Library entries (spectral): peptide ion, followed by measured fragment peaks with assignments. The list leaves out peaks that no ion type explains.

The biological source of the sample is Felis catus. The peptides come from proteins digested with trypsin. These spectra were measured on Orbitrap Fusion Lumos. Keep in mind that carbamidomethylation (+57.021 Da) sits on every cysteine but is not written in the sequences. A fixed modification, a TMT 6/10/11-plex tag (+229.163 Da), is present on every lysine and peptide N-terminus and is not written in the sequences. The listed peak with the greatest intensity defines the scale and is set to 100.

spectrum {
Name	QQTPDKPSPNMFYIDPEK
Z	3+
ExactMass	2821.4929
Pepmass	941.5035
mass/charge      height  annotation
===================================
   230.1700          34  intact tag
   358.2298          16          b1
   376.2756          22          y1
   486.2918          13          b2
   587.3378          14          b3
   602.3716         100          y3
   717.4010          17          y4
   776.4346          19       b10++
   799.4128          31          b5
   841.9575          14       b11++
  1012.5502          25       y13++
  1111.0758          21       b15++
  1118.5826          15       y15++
}
How sure: firm